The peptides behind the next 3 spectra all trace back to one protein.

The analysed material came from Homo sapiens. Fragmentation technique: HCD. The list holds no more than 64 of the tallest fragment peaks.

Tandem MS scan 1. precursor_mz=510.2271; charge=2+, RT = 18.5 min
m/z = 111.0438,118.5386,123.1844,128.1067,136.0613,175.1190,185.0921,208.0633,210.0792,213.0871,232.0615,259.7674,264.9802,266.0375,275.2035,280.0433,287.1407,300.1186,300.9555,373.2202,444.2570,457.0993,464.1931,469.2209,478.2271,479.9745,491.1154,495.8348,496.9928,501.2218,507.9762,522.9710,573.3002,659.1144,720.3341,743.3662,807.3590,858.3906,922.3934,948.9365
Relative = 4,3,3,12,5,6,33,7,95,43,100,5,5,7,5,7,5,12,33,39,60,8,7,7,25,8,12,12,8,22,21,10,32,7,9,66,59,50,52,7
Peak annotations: 175.1190 y1; 373.2202 y3; 444.2570 y4; 573.3002 y5; 720.3341 y6; 807.3590 y7; 922.3934 y8; 213.0871 b2; 300.1186 b3; 743.3662 y7-CH4SO; 858.3906 y8-CH4SO; 185.0921 a2; 478.2271 precursor-CH4SO++; 501.2218 precursor-H2O++
Best candidate: PDSM[Oxidation]EAPTR (99%)

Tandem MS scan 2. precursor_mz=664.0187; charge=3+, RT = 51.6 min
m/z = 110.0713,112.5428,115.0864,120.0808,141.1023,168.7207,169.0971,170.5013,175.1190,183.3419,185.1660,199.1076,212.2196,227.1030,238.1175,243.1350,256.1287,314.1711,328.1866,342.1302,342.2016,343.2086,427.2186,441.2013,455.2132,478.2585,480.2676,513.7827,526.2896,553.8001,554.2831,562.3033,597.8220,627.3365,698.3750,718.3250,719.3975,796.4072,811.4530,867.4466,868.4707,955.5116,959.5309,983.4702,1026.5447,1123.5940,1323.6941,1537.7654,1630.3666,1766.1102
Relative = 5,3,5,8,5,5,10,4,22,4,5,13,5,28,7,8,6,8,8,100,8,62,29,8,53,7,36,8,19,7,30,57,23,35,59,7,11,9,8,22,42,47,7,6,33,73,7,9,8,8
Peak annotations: 175.1190 y1; 343.2086 y3; 480.2676 y4; 627.3365 y5; 314.1711 y5++; 698.3750 y6; 811.4530 y7; 868.4707 y8; 955.5116 y9; 478.2585 y9++; 1026.5447 y10; 513.7827 y10++; 1123.5940 y11; 562.3033 y11++; 597.8220 y12++; 227.1030 b2; 342.1302 b3; 455.2132 b4; 554.2831 b5; 796.4072 b7; 867.4466 b8; 199.1076 a2; 427.2186 a4; 526.2896 a5; 141.1023 internal AP-CO; 169.0971 internal AP; 238.1175 internal PAS-H2O; 243.1350 internal LE; 256.1287 internal PAS; 328.1866 internal DIV; 342.2016 internal VLE; 110.0713 immonium H; 120.0808 immonium F
Best candidate: PEDIVLEAPASGLAFHPAR (99%)

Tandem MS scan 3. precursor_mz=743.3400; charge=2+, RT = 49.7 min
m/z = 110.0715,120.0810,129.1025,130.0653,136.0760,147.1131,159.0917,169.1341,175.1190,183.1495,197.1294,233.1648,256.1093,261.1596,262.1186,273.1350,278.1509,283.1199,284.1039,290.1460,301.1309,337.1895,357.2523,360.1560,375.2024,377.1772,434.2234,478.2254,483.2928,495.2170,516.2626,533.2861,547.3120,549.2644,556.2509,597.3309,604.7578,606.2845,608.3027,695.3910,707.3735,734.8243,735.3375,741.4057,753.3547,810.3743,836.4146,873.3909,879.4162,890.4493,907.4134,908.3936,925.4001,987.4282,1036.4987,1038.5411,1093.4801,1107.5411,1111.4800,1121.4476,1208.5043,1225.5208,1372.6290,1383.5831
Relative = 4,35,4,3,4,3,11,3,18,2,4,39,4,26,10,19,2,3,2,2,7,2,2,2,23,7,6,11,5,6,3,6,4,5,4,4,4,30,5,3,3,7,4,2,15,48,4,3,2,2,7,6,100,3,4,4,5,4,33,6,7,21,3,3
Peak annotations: 175.1190 y1; 290.1460 y2; 377.1772 y3; 478.2254 y4; 549.2644 y5; 606.2845 y6; 753.3547 y7; 810.3743 y8; 925.4001 y9; 1111.4800 y10; 1225.5208 y11; 261.1596 b2; 375.2024 b3; 735.3375 y7-H2O; 1208.5043 y11-NH3; 604.7578 y11-NH3++; 233.1648 a2; 734.8243 precursor-NH3++; 262.1186 internal FN; 273.1350 internal NW-CO; 301.1309 internal NW; 120.0810 immonium F; 159.0917 immonium W
Best candidate: LFNWN[Deamidated]GFGATSDR (99%)

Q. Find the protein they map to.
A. WD repeat-containing protein 55 (WDR55, Q9H6Y2).

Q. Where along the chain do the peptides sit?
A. PDSMEAPTR (19-27), PEDIVLEAPASGLAFHPAR (32-50), LFNWNGFGATSDR (236-248).

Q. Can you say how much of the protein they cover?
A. 11% coverage, from 41 of 383 residues.